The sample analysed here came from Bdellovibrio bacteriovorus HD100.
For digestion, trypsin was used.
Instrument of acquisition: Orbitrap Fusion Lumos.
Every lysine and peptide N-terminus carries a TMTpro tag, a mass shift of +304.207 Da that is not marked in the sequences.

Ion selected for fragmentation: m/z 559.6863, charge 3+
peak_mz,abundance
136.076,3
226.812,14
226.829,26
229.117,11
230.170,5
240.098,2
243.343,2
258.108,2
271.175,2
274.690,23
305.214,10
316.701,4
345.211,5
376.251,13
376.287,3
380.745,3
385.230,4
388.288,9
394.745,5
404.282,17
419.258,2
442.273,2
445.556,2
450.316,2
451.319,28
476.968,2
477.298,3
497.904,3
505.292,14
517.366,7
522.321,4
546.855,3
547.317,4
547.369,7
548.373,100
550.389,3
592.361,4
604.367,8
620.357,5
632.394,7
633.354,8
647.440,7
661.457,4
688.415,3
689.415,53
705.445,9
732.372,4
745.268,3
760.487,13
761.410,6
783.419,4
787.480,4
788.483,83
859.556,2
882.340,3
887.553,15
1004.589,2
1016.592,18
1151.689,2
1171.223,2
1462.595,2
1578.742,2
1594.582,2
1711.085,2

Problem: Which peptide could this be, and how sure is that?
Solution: VELQIELPK (90%)

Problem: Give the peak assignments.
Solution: 548.373 (y2), 451.319 (y1), 274.690 (y2 2+), 1016.592 (b6), 404.282 (b1), 887.553 (b5), 305.214 (cleaved tag), 661.457 (y3), 376.287 (a1), 859.556 (a5)

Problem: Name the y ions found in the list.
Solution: y1, y2 and y3.

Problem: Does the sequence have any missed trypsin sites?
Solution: It has none.